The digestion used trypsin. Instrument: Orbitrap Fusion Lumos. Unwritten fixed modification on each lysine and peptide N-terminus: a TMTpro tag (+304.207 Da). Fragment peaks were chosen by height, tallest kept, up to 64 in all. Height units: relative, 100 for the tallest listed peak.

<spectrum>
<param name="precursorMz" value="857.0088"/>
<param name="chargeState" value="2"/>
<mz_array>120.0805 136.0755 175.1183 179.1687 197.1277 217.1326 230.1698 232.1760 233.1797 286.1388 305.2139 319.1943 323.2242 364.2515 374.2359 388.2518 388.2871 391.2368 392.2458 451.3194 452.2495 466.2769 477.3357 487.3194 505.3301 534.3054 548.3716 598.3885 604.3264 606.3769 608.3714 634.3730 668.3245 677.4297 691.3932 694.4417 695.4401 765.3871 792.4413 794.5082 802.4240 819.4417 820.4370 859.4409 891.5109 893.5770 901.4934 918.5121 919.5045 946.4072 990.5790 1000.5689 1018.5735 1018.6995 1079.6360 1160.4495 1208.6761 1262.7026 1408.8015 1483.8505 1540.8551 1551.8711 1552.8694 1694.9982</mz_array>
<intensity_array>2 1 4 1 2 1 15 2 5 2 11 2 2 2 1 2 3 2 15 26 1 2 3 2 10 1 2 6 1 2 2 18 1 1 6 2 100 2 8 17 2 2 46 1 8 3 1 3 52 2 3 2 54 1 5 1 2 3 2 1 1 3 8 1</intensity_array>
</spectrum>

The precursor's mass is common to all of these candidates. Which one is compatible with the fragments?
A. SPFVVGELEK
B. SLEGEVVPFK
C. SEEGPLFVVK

Which one? B, SLEGEVVPFK. For the b and y ions, the match counts are 4 for A, 15 for B and 3 for C.

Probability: 99%
Fragment annotation: [(120.0805, "imm(F)"), (197.1277, "internal VP"), (286.1388, "internal GEV"), (305.2139, "tag ion"), (364.2515, "a1"), (392.2458, "b1"), (451.3194, "y1"), (477.3357, "a2"), (487.3194, "b2-H2O"), (505.3301, "b2"), (598.3885, "y2"), (606.3769, "a3"), (634.3730, "b3"), (677.4297, "y3-H2O"), (691.3932, "b4"), (695.4401, "y3"), (792.4413, "a5"), (794.5082, "y4"), (802.4240, "b5-H2O"), (820.4370, "b5"), (891.5109, "a6"), (893.5770, "y5"), (901.4934, "b6-H2O"), (919.5045, "b6"), (990.5790, "a7"), (1000.5689, "b7-H2O"), (1018.5735, "b7"), (1079.6360, "y7"), (1208.6761, "y8"), (1262.7026, "b9")]